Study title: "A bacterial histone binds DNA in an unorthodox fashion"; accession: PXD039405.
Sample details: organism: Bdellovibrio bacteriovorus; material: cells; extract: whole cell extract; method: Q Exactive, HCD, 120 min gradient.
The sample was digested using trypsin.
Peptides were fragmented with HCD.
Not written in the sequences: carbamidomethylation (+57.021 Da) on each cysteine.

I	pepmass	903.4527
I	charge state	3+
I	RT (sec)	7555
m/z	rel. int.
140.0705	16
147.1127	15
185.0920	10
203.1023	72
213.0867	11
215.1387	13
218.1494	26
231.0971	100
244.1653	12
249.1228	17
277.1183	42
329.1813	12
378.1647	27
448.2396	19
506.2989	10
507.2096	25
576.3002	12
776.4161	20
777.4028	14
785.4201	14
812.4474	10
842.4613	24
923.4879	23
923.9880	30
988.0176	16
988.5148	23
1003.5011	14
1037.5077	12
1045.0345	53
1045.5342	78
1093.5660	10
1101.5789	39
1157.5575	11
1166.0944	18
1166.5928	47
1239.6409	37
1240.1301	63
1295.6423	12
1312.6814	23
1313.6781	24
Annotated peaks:
147.1127,y1
203.1023,a2
213.0867,b2-H2O
215.1387,int(LT)
218.1494,y2
231.0971,b2
249.1228,int(EF-CO)
277.1183,int(EF)
329.1813,y3-H2O
378.1647,b3
448.2396,y4
507.2096,b4
576.3002,y5
776.4161,y7
785.4201,y13++
923.4879,y15++
923.9880,y15++ isotope
988.0176,y16++
988.5148,y16++ isotope
1045.0345,y17++
1045.5342,y17++ isotope
1101.5789,y18++
1166.0944,y19++
1166.5928,y19++ isotope
1239.6409,y20++
1295.6423,y11-NH3
1312.6814,y11
1313.6781,y11 isotope
Best candidate: TEFEINEYLTRPYYISLQTEAK
Match probability: 0.99
Precursor mass error: -0.7 ppm; Bonds covered: 13 of 21; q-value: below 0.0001; Protein match: FecR protein domain-containing protein (Bd3031, Q6MIW4); Species: Bdellovibrio bacteriovorus; Residues the ladder does not order: T1-E2, Y8-L9, T10-R11, P12-I15, S16-L17, T19-E20